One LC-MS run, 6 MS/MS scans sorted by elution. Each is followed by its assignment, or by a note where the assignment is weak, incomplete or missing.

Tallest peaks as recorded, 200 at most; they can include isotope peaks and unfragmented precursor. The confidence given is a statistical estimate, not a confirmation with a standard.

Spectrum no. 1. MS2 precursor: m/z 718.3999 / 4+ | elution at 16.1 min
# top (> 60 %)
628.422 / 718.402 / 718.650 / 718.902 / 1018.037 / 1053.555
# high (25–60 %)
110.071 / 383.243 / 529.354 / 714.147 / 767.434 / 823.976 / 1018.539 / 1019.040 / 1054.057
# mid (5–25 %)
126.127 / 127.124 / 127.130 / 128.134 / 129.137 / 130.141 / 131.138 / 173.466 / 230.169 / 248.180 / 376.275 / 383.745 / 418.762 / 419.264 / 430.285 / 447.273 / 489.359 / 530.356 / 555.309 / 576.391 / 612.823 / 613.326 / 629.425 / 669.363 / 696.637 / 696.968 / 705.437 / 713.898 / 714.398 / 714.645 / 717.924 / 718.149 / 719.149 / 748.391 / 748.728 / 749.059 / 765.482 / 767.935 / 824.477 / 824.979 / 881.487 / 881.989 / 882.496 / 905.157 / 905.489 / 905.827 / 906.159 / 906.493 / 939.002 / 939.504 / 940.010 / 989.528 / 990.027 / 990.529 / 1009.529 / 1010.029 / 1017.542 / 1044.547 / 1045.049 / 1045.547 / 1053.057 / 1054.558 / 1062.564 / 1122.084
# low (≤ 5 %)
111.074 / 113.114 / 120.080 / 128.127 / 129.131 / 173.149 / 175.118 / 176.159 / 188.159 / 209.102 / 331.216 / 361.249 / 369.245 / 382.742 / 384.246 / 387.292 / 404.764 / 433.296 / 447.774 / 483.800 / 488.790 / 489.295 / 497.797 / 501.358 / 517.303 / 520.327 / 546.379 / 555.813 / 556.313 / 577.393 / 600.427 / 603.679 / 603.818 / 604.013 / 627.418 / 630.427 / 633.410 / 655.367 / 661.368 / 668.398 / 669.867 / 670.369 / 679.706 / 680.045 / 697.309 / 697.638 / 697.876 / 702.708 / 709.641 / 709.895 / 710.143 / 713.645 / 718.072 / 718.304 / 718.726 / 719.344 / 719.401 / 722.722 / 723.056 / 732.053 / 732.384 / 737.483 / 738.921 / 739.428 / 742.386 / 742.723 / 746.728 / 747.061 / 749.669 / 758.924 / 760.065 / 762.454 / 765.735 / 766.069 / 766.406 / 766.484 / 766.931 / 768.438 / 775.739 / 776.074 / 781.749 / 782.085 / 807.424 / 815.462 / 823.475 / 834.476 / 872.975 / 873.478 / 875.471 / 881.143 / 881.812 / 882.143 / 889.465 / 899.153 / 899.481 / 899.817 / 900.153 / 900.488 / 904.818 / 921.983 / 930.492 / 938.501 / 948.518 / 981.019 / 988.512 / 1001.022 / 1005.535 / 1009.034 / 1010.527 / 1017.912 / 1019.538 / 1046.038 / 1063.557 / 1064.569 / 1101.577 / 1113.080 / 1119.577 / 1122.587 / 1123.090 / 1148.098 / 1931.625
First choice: not identified
Precursor neutral mass: 2869.570 Da

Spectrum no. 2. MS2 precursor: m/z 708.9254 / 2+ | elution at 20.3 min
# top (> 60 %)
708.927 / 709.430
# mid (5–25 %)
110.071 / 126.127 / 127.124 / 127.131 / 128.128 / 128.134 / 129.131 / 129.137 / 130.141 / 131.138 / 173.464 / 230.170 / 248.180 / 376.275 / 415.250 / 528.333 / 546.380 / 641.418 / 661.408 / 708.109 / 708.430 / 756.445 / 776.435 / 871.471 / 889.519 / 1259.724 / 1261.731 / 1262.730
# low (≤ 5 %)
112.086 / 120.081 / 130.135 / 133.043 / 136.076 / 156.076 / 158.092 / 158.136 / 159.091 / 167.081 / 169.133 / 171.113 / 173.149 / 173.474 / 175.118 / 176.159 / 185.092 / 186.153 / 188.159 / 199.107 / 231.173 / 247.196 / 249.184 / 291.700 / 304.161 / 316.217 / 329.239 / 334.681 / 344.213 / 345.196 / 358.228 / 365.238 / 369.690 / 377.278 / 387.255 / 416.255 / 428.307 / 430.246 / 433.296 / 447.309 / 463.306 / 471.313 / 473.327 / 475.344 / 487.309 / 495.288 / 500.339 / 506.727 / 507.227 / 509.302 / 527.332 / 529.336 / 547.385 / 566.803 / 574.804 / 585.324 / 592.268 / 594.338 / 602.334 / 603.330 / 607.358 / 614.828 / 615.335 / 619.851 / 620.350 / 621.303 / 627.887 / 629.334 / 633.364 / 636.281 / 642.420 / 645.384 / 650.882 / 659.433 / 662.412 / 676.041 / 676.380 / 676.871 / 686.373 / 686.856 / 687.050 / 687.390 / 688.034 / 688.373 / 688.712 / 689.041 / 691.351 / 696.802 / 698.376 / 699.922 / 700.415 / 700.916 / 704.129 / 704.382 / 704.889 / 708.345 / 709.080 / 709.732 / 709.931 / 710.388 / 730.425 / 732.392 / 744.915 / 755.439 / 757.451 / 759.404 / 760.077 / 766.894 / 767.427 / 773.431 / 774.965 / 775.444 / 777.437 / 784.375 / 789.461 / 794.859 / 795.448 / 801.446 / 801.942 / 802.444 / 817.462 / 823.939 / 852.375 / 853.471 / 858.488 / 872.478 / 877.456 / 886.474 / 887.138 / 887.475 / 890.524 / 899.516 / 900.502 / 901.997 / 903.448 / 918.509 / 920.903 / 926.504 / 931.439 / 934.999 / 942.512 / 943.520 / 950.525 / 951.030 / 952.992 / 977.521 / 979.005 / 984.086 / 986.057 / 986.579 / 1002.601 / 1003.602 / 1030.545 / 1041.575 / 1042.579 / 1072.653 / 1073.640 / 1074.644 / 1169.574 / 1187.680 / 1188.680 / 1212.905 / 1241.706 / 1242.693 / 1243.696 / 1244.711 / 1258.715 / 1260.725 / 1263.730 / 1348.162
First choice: (+229.16)-NAILN(+0.98)DAVK(+229.16)
Confidence in the match: very high, 99%
Precursor neutral mass: 1415.836 Da
Ion assignments: tag reporter = 126.127, tag reporter = 127.124, tag reporter = 127.131, tag reporter = 128.128, tag reporter = 128.134, tag reporter = 129.131, tag reporter = 129.137, tag reporter = 130.135, tag reporter = 130.141, tag reporter = 131.138, int. AV = 171.113, tag ion = 230.170, tag ion M+1 = 231.173, a1 = 316.217, b1 = 344.213, y1 = 376.275, y1 M+1 = 377.278, a2 = 387.255, b2 = 415.250, b2 M+1 = 416.255, y2 = 475.344, a3 = 500.339, b3 = 528.333, b3 M+1 = 529.336, y3 = 546.380, y3 M+1 = 547.385, b4 = 641.418, b4 M+1 = 642.420, y4 = 661.408, y4 M+1 = 662.412, prec-H2O(2+) = 699.922, prec-NH3(2+) = 700.415, prec-NH3(2+) M+1 = 700.916, prec(2+) = 708.927, prec(2+) M+1 = 709.430, prec(2+) M+2 = 709.931, b5 = 756.445, b5 M+1 = 757.451, y5-NH3 = 759.404, y5 = 776.435, y5 M+1 = 777.437, b6 = 871.471, b6 M+1 = 872.478, y6 = 889.519, y6 M+1 = 890.524, b7 = 942.512, b7 M+1 = 943.520, y7 = 1002.601, y7 M+1 = 1003.602, b8 = 1041.575, b8 M+1 = 1042.579, y8 = 1073.640, y8 M+1 = 1074.644

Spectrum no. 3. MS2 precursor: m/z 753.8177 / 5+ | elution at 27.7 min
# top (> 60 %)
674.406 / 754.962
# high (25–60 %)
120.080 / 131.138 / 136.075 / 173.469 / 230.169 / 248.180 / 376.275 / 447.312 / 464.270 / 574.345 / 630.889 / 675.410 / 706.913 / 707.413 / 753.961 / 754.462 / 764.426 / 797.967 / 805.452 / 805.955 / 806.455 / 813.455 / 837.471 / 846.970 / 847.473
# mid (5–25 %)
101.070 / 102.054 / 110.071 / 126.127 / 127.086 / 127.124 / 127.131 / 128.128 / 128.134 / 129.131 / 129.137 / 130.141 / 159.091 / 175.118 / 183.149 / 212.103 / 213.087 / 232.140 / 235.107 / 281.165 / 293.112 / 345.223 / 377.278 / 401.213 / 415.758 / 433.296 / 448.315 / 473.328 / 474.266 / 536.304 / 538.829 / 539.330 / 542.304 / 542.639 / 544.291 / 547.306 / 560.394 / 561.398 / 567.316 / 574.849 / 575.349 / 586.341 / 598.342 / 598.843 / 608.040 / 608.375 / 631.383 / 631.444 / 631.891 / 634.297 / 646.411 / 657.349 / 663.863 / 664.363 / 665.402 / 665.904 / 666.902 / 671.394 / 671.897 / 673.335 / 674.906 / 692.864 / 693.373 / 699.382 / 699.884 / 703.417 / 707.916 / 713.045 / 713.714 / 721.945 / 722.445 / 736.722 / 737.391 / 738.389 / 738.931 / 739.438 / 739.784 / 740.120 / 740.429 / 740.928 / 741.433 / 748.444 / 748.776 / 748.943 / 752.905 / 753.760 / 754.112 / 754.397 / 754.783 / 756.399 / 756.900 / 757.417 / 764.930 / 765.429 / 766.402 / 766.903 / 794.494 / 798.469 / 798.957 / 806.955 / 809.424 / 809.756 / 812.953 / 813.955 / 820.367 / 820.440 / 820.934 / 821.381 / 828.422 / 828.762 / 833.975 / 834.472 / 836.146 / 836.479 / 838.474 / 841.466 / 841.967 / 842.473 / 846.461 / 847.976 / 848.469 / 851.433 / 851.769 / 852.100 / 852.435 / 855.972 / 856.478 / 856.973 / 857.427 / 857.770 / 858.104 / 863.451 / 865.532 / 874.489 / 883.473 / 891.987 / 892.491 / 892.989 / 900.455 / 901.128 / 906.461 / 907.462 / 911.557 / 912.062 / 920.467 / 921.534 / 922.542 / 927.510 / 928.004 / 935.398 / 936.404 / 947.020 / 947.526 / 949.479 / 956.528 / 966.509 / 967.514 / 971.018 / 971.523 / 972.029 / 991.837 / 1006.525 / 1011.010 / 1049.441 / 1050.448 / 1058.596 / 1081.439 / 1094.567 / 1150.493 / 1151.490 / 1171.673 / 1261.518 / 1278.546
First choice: (+229.16)-QK(+229.16)DFVALSFDTISATGPN(+0.98)AAVIHYK(+229.16)PER with an M+1 precursor
Confidence in the match: high, 90%
Precursor neutral mass: 3764.052 Da (M+1 peak)
Ion assignments: imm. Q = 101.070, imm. E = 102.054, imm. H = 110.071, imm. F = 120.080, tag reporter = 126.127, tag reporter = 127.124, tag reporter = 127.131, tag reporter = 128.128, tag reporter = 128.134, tag reporter = 129.131, tag reporter = 129.137, tag reporter = 130.141, tag reporter = 131.138, imm. Y = 136.075, y1 = 175.118, int. PN(+0.98) = 213.087, tag ion = 230.169, int. SF = 235.107, y3 = 401.213, b3(2+) = 415.758, b5(2+) = 538.829, b5(2+) M+1 = 539.330, y12(3+) = 542.304, y12(3+) M+1 = 542.639, int. PN(+0.98)AAVI = 567.316, b6(2+) = 574.345, b6(2+) M+1 = 574.849, b6(2+) M+2 = 575.349, y7(2+) = 586.341, b7(2+) = 630.889, b8-H2O(2+) = 665.402, b8-H2O(2+) M+1 = 665.904, y9(2+) = 671.394, y9(2+) M+1 = 671.897, b8(2+) = 674.406, b8(2+) M+1 = 674.906, b8(2+) M+2 = 675.410, y10(2+) = 706.913, y10(2+) M+1 = 707.413, y10(2+) M+2 = 707.916, b9-H2O(2+) = 738.931, b9-H2O(2+) M+1 = 739.438, y11(2+) = 764.426, y11(2+) M+1 = 764.930, y11(2+) M+2 = 765.429, b10(2+) = 805.452, b10(2+) M+1 = 805.955, b10(2+) M+2 = 806.455, b10(2+) M+3 = 806.955, y12(2+) = 812.953, y12(2+) M+1 = 813.455, y12(2+) M+2 = 813.955, y13(2+) = 841.466, y13(2+) M+1 = 841.967, y13(2+) M+2 = 842.473, b11-H2O(2+) = 846.970, b11-H2O(2+) M+1 = 847.473, b11-H2O(2+) M+2 = 847.976, b11(2+) = 855.972, b11(2+) M+1 = 856.478, b11(2+) M+2 = 856.973, y14-NH3(2+) = 883.473, y14(2+) = 891.987, y14(2+) M+1 = 892.491, y14(2+) M+2 = 892.989, y5 = 921.534, y5 M+1 = 922.542, y15(2+) = 927.510, y15(2+) M+1 = 928.004, b13-H2O(2+) = 947.020, b13-NH3(2+) = 947.526, y16(2+) = 971.018, y16(2+) M+1 = 971.523, y16(2+) M+2 = 972.029, y6 = 1058.596, y7 = 1171.673

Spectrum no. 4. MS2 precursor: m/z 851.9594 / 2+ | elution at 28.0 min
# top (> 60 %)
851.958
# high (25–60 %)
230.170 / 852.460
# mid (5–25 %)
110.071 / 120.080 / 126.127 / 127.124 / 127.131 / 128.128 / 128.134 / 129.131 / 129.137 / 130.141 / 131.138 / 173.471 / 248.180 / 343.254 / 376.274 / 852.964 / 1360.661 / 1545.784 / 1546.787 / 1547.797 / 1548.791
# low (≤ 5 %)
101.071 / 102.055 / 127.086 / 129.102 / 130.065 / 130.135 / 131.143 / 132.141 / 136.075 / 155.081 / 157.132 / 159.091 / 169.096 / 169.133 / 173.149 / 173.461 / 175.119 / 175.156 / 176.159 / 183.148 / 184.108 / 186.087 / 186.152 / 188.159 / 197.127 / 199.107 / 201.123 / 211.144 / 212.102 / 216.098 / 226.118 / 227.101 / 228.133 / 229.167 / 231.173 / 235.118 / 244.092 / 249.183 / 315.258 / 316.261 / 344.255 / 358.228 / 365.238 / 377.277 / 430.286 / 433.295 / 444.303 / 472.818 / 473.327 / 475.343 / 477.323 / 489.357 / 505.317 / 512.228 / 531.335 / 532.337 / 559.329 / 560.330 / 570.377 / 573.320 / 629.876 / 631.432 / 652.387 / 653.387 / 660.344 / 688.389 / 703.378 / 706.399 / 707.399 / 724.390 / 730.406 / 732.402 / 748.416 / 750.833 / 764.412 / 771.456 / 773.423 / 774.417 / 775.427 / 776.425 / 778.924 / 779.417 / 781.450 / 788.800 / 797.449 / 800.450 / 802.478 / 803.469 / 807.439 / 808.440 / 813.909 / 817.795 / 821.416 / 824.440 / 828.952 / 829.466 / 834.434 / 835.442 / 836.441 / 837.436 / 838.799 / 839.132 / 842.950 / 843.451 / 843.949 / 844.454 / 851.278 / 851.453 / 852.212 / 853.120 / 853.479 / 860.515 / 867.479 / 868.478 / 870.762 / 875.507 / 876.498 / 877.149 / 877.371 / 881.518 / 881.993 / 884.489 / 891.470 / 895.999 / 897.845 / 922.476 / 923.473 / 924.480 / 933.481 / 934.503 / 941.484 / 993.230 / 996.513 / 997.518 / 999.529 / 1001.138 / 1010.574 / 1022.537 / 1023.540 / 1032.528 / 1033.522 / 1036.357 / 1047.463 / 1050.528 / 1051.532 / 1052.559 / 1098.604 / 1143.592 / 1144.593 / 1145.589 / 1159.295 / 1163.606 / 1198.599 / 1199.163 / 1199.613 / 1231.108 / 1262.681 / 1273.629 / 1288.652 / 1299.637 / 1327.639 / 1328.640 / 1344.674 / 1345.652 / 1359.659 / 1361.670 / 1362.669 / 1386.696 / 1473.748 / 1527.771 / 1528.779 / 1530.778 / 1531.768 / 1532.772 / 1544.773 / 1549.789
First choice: (+229.16)-LSEFESQFEK(+229.16) with an M+1 precursor
Confidence in the match: very high, 99%
Precursor neutral mass: 1701.904 Da (M+1 peak)
Ion assignments: imm. Q = 101.071, imm. E = 102.055, imm. F = 120.080, tag reporter = 126.127, tag reporter = 127.124, tag reporter = 127.131, tag reporter = 128.128, tag reporter = 128.134, tag reporter = 129.131, tag reporter = 129.137, tag reporter = 130.135, tag reporter = 130.141, tag reporter = 131.138, tag reporter = 131.143, tag reporter M+1 = 132.141, tag ion = 230.170, tag ion M+1 = 231.173, a1 = 315.258, a1 M+1 = 316.261, b1 = 343.254, b1 M+1 = 344.255, y1 = 376.274, y1 M+1 = 377.277, b2 = 430.286, y2 = 505.317, a3 = 531.335, a3 M+1 = 532.337, b3 = 559.329, b3 M+1 = 560.330, y3 = 652.387, y3 M+1 = 653.387, b4-H2O = 688.389, b4 = 706.399, b4 M+1 = 707.399, a5 = 807.439, a5 M+1 = 808.440, b5 = 835.442, b5 M+1 = 836.441, prec-NH3(2+) = 842.950, prec-NH3(2+) M+1 = 843.451, prec-NH3(2+) M+2 = 843.949, prec-NH3(2+) M+3 = 844.454, prec(2+) = 851.453, prec(2+) M+1 = 851.958, prec(2+) M+2 = 852.460, prec(2+) M+3 = 852.964, y5 = 867.479, y5 M+1 = 868.478, b6 = 922.476, b6 M+1 = 923.473, b6 M+2 = 924.480, y6 = 996.513, y6 M+1 = 997.518, a7 = 1022.537, a7 M+1 = 1023.540, b7-H2O = 1032.528, b7 = 1050.528, b7 M+1 = 1051.532, y7 = 1143.592, y7 M+1 = 1144.593, y7 M+2 = 1145.589, y9 = 1359.659, y9 M+1 = 1360.661, y9 M+2 = 1361.670, y9 M+3 = 1362.669

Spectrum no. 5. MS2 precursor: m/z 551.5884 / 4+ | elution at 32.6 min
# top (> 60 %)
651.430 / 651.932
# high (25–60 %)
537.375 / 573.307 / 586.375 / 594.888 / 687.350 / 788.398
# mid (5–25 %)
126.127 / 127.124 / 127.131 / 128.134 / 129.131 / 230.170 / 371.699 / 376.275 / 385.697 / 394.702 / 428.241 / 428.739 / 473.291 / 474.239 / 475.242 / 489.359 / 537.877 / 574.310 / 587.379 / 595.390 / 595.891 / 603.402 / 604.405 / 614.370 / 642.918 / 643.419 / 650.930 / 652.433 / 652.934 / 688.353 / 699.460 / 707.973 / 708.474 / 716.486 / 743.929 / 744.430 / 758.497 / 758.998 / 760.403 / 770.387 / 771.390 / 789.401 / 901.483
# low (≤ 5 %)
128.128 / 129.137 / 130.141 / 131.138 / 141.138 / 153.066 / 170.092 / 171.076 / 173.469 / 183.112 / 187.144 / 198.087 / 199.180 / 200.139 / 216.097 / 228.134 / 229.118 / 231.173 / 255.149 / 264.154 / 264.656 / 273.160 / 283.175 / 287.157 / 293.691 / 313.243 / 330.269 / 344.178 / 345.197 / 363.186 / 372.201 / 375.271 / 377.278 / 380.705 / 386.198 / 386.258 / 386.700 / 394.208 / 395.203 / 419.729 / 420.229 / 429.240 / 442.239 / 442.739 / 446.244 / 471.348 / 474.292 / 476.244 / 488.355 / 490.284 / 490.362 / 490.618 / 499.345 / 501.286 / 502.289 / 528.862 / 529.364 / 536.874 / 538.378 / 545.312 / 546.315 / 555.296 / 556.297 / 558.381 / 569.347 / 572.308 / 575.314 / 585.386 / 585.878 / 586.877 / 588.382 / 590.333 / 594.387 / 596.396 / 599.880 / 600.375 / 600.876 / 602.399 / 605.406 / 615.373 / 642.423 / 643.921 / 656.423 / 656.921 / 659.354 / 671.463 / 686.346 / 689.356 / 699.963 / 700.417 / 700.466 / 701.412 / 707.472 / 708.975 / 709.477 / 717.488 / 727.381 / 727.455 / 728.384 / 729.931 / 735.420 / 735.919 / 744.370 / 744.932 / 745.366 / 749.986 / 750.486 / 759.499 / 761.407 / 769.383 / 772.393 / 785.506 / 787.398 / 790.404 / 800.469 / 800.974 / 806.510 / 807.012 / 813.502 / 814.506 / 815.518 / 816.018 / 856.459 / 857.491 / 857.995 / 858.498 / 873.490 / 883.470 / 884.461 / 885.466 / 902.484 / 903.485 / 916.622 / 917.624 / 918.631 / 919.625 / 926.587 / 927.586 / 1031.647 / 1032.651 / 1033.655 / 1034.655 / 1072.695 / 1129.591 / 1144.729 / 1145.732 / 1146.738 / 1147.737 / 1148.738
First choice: (+229.16)-DEVNTLLDK(+229.16)LNLK(+229.16) with an M+1 precursor
Confidence in the match: very high, 99%
Precursor neutral mass: 2202.324 Da (M+1 peak)
Ion assignments: tag reporter = 126.127, tag reporter = 127.124, tag reporter = 127.131, tag reporter = 128.128, tag reporter = 128.134, tag reporter = 129.131, tag reporter = 129.137, tag reporter = 130.141, tag reporter = 131.138, int. NT-H2O = 198.087, int. LN-CO = 200.139, int. NT = 216.097, int. LN = 228.134, int. EV = 229.118, tag ion = 230.170, tag ion M+1 = 231.173, y3-NH3(2+) = 293.691, b1 = 345.197, y1 = 376.275, y1 M+1 = 377.278, a2 = 446.244, y2-H2O = 471.348, int. DK(+229.16) = 473.291, b2 = 474.239, int. DK(+229.16) M+1 = 474.292, b2 M+1 = 475.242, b2 M+2 = 476.244, y2 = 489.359, y2 M+1 = 490.362, y5-NH3(2+) = 528.862, y5-NH3(2+) M+1 = 529.364, y5(2+) = 537.375, y5(2+) M+1 = 537.877, y5(2+) M+2 = 538.378, a3 = 545.312, a3 M+1 = 546.315, b3-H2O = 555.296, b3-H2O M+1 = 556.297, b3 = 573.307, b3 M+1 = 574.310, b3 M+2 = 575.314, y6-H2O(2+) = 585.878, y3-NH3 = 586.375, y3-NH3 M+1 = 587.379, y3-NH3 M+2 = 588.382, y6(2+) = 594.888, y6(2+) M+1 = 595.390, y6(2+) M+2 = 595.891, y6(2+) M+3 = 596.396, y3 = 603.402, y3 M+1 = 604.405, y3 M+2 = 605.406, y7-H2O(2+) = 642.423, y7-NH3(2+) = 642.918, y7-NH3(2+) M+1 = 643.419, y7-NH3(2+) M+2 = 643.921, y7(2+) = 651.430, y7(2+) M+1 = 651.932, y7(2+) M+2 = 652.433, y7(2+) M+3 = 652.934, a4 = 659.354, b4 = 687.350, b4 M+1 = 688.353, b4 M+2 = 689.356, y4-NH3 = 699.460, int. DK(+229.16)LN = 700.417, y4-NH3 M+1 = 700.466, y8(2+) = 707.973, y8(2+) M+1 = 708.474, y8(2+) M+2 = 708.975, y8(2+) M+3 = 709.477, y4 = 716.486, y4 M+1 = 717.488, b9-NH3(2+) = 735.420, b9-NH3(2+) M+1 = 735.919, b9(2+) = 743.929, b9(2+) M+1 = 744.430, b9(2+) M+2 = 744.932, y9-NH3(2+) = 749.986, y9-NH3(2+) M+1 = 750.486, y9(2+) = 758.497, y9(2+) M+1 = 758.998, y9(2+) M+2 = 759.499, a5 = 760.403, a5 M+1 = 761.407, b5-H2O = 770.387, b5-H2O M+1 = 771.390, b5-H2O M+2 = 772.393, b5 = 788.398, b5 M+1 = 789.401, b5 M+2 = 790.404, b10(2+) = 800.469, b10(2+) M+1 = 800.974, y10-H2O(2+) = 806.510, y10-H2O(2+) M+1 = 807.012, y10(2+) = 815.518, y10(2+) M+1 = 816.018, b11(2+) = 857.491, b11(2+) M+1 = 857.995, b11(2+) M+2 = 858.498, a6 = 873.490, b6-H2O = 883.470, b6-NH3 = 884.461, b6-NH3 M+1 = 885.466, b6 = 901.483, b6 M+1 = 902.484, b6 M+2 = 903.485, b8 = 1129.591

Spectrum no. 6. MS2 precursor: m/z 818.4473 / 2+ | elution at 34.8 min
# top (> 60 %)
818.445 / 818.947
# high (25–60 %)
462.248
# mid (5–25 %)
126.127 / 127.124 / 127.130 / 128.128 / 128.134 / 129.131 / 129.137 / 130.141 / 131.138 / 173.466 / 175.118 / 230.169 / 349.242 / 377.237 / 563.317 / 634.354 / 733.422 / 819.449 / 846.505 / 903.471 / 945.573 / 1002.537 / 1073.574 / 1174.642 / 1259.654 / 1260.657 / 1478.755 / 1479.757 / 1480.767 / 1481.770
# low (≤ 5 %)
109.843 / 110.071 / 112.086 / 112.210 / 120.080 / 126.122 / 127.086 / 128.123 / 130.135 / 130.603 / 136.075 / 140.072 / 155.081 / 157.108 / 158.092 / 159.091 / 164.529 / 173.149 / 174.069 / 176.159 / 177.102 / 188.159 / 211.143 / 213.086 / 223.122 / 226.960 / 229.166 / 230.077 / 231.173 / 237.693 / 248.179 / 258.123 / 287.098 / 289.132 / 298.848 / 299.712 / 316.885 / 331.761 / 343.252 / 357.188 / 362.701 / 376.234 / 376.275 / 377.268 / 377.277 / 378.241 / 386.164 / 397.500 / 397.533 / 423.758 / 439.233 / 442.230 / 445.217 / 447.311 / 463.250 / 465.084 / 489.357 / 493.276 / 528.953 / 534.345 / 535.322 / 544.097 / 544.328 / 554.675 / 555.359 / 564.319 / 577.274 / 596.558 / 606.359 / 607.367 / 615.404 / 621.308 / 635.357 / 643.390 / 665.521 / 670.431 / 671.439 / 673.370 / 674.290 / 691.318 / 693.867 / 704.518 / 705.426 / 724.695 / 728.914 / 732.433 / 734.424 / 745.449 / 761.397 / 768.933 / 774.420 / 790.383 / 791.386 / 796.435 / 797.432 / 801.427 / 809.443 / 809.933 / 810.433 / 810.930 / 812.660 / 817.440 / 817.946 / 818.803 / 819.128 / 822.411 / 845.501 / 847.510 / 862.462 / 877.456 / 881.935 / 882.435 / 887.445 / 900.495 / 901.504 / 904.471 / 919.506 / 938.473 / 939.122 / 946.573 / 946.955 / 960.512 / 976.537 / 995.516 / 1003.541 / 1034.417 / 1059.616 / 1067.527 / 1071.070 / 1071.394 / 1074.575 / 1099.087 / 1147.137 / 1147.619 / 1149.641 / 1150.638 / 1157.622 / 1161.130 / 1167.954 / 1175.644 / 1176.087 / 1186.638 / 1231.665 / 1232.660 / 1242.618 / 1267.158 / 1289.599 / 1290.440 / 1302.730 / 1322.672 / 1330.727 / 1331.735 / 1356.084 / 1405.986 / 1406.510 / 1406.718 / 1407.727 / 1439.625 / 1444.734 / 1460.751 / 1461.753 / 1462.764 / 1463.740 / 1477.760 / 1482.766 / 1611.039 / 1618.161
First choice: (+229.16)-FWAVLVNN(+0.98)GVMR
Confidence in the match: very high, 99%
Precursor neutral mass: 1634.880 Da
Ion assignments: imm. R-NH3 = 112.086, imm. F = 120.080, tag reporter = 126.122, tag reporter = 126.127, tag reporter = 127.124, tag reporter = 127.130, tag reporter = 128.123, tag reporter = 128.128, tag reporter = 128.134, tag reporter = 129.131, tag reporter = 129.137, tag reporter = 130.135, tag reporter = 130.141, tag reporter = 131.138, y1-H2O = 157.108, y1-NH3 = 158.092, imm. W = 159.091, y1 = 175.118, int. NN(+0.98) = 230.077, tag ion = 230.169, tag ion M+1 = 231.173, int. WA = 258.123, int. NN(+0.98)G = 287.098, y2-NH3 = 289.132, a1 = 349.242, int. WAV = 357.188, b1 = 377.237, b1 M+1 = 378.241, int. VNN(+0.98)G = 386.164, int. LVNN(+0.98) = 442.230, y4-NH3 = 445.217, y4 = 462.248, y4 M+1 = 463.250, a2 = 535.322, b2 = 563.317, b2 M+1 = 564.319, y5 = 577.274, a3 = 606.359, a3 M+1 = 607.367, b3 = 634.354, b3 M+1 = 635.357, y6-NH3 = 674.290, y6 = 691.318, a4 = 705.426, b4 = 733.422, b4 M+1 = 734.424, y7 = 790.383, y7 M+1 = 791.386, prec-H2O(2+) = 809.443, prec-NH3(2+) = 809.933, prec-NH3(2+) M+1 = 810.433, prec-NH3(2+) M+2 = 810.930, prec(2+) = 818.445, prec(2+) M+1 = 818.947, prec(2+) M+2 = 819.449, b5 = 846.505, b5 M+1 = 847.510, y8 = 903.471, y8 M+1 = 904.471, b6 = 945.573, b6 M+1 = 946.573, y9 = 1002.537, y9 M+1 = 1003.541, b7 = 1059.616, y10 = 1073.574, y10 M+1 = 1074.575, b8-NH3 = 1157.622, b8 = 1174.642, b8 M+1 = 1175.644, b9 = 1231.665, b9 M+1 = 1232.660, y11-NH3 = 1242.618, y11 = 1259.654, y11 M+1 = 1260.657, a10 = 1302.730, b10 = 1330.727, b10 M+1 = 1331.735, b11-NH3 = 1444.734

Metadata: Organism of origin: Thermochaetoides thermophila. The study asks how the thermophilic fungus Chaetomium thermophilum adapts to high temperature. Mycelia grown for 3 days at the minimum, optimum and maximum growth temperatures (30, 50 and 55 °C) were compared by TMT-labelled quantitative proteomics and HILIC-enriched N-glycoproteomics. The sample: strain: CGMCC 3.17990; material: mycelium; medium: CCM medium; time: 3 days growth; temperature: 30, 50 and 55 °C mixed in one TMT set; fraction: 13. Proteins were proteolysed with trypsin. The fragmentation method was HCD, and the measurements were made on Q Exactive Plus.